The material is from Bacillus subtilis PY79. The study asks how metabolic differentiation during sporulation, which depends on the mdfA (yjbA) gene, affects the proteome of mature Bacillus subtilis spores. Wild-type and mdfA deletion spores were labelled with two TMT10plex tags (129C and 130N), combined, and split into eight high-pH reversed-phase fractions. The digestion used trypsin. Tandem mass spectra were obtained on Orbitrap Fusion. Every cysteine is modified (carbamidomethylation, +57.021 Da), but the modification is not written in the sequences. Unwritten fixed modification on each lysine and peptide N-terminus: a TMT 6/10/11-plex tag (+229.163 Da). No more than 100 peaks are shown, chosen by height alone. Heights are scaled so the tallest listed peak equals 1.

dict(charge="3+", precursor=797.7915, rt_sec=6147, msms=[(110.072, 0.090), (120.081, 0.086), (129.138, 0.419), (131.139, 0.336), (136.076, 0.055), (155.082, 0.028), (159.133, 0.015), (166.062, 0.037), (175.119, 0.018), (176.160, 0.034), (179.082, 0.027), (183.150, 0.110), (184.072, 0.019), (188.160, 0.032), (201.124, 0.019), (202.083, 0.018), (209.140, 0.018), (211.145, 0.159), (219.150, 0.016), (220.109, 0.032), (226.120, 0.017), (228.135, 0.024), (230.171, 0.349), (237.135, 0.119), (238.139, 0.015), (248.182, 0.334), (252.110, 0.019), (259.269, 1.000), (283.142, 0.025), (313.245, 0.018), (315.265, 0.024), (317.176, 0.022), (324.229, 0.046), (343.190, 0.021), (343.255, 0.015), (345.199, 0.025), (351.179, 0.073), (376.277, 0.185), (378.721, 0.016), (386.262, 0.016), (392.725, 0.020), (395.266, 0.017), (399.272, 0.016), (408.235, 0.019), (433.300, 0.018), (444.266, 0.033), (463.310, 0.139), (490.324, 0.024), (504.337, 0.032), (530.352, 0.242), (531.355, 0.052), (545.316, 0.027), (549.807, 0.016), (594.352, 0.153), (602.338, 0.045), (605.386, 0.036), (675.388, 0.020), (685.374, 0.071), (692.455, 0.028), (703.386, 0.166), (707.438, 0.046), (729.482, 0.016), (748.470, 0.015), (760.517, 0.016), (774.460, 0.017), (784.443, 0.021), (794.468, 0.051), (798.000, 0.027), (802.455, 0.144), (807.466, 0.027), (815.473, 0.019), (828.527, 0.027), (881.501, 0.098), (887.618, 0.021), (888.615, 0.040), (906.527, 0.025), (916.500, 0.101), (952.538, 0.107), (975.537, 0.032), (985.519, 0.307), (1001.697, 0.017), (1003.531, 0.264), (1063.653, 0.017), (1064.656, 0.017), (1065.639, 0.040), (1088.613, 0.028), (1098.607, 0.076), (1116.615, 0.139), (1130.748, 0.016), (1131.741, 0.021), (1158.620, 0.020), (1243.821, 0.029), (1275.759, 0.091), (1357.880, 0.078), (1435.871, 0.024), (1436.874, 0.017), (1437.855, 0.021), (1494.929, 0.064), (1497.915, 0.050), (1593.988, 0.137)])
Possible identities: {"DVTGTVNSIPLIASSIMSK": "99%"}
PTMs: only the fixed ones; Formula: C99[13C]8H185N23[15N]2O33S; Precursor mass error: +1.3 ppm; Intensity explained: 47%; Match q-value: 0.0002; Protein: Pyrimidine-nucleoside phosphorylase (pdp, P39142); Position in protein: 169-187; Taxon: Bacillus subtilis
Matched peaks:
* 129.138 = tag reporter
* 131.139 = tag reporter
* 230.171 = intact tag
* 324.229 = internal IPL
* 345.199 = b1
* 376.277 = y1
* 395.266 = internal PLIA
* 444.266 = b2
* 463.310 = y2
* 545.316 = b3
* 594.352 = y3
* 602.338 = b4
* 675.388 = a5
* 685.374 = b5-H2O
* 703.386 = b5
* 707.438 = y4
* 774.460 = a6
* 784.443 = b6-H2O
* 794.468 = y5
* 802.455 = b6
* 881.501 = y6
* 916.500 = b7
* 952.538 = y7
* 975.537 = a8
* 985.519 = b8-H2O
* 1003.531 = b8
* 1098.607 = b9-H2O
* 1116.615 = b9
* 1275.759 = y10